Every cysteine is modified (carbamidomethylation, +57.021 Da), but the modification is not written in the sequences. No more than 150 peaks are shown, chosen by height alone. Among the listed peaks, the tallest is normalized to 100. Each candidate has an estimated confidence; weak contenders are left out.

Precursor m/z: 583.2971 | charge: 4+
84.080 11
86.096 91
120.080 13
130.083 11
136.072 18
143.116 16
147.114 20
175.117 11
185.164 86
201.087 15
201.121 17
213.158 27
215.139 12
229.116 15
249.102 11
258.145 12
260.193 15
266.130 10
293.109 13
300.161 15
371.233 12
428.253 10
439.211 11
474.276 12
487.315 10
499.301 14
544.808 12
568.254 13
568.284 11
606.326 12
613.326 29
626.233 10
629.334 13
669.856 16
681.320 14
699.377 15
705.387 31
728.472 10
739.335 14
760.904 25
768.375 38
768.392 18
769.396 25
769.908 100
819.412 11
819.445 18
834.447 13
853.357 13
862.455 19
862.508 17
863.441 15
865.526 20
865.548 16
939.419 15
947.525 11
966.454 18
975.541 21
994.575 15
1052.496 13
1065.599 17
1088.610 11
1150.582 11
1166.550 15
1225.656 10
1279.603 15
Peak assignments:
147.114	y1 +K
439.211	y3 +YE
568.254	y4 +E
768.375	y6 +SL
699.377	b6
862.455	b7 +Y
975.541	b8 +I
1088.610	b9 +L
544.808	b9++
258.145	y2-H2O
834.447	a7
947.525	a8
84.080	immonium K-NH3
86.096	immonium L/I
Hits:
#1 KRVEDAYILTCNVSLEYEK - fairly confident
Modifications: only the fixed ones
Chemical formula: C102H164N26O34S
Mass error: -1.3 ppm
Matched intensity: 24%
Cleavages seen: 8 of 18
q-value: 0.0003
From protein: T-complex protein 1 subunit zeta (CCT6A, P40227)
Species: Homo sapiens

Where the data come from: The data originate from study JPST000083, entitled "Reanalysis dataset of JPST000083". Sample organism: Homo sapiens. Deep proteome profiling of a human induced pluripotent stem cell line by single-shot LC-MS/MS on a two-meter monolithic silica C18 capillary column without prefractionation. there are no experimental groups. Sample details: strain: 414C2 induced pluripotent stem cell line; material: cells. Digestion of the proteins employed trypsin. Instrument for these spectra: TripleTOF 5600.